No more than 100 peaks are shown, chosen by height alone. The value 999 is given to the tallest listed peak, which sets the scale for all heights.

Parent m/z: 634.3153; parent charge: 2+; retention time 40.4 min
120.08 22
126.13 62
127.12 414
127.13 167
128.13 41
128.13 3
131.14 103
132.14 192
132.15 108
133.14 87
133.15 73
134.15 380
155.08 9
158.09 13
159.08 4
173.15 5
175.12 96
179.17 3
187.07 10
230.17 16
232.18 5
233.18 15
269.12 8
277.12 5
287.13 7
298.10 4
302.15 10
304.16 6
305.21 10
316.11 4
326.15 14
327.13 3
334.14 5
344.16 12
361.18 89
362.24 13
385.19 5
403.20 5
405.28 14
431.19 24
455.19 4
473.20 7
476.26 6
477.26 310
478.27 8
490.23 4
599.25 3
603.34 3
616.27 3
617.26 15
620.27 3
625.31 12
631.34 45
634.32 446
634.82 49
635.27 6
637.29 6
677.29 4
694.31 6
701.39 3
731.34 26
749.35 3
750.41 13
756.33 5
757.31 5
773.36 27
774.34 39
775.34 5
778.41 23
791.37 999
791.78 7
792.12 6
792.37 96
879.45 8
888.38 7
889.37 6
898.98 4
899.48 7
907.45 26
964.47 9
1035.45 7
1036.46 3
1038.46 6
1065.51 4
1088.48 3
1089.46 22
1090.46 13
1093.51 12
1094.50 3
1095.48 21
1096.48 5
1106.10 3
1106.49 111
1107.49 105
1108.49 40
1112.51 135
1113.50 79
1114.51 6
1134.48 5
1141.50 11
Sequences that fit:
- (+304.21)-GDPGYP(+15.99)GER	fair, 70%
- another sequence or form	speculative, 30%
Measured neutral mass: 1266.616 Da
Assigned peaks:
  175.12 y1
  304.16 y2
  361.18 y3
  637.29 y5
  694.31 y6
  791.37 y7
  362.24 b1
  477.26 b2
  631.34 b4
  907.45 b6
  964.47 b7
  1093.51 b8
  158.09 y1-NH3
  287.13 y2-NH3
  344.16 y3-NH3
  620.27 y5-NH3
  677.29 y6-NH3
  773.36 y7-H2O
  774.34 y7-NH3
  888.38 y8-H2O
  889.37 y8-NH3
  603.34 a4
  879.45 a6
  1065.51 a8
  625.31 p-H2O++
  634.32 p++
  155.08 PG internal
  159.08 GE-CO internal
  187.07 GE internal
  277.12 YP(+15.99) internal
  334.14 GYP(+15.99) internal
  431.19 PGYP(+15.99) internal
  617.26 PGYP(+15.99)GE internal
  305.21 whole tag
  126.13 tag reporter
  127.12 tag reporter
  127.13 tag reporter
  128.13 tag reporter
  128.13 tag reporter
  131.14 tag reporter
  132.14 tag reporter
  132.15 tag reporter
  133.14 tag reporter
  133.15 tag reporter
  134.15 tag reporter
  478.27 b2 isotope
  634.82 p++ isotope
  775.34 y7-NH3 isotope
  792.37 y7 isotope

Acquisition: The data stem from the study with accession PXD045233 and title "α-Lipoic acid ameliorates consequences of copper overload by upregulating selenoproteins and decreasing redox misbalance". The material is from Mus musculus. Experimental condition: strain: 3T3-L1; material: preadipocytes; method: TMTpro labelling, no fractionation. Proteins were cut into peptides with trypsin. Fragmented using HCD.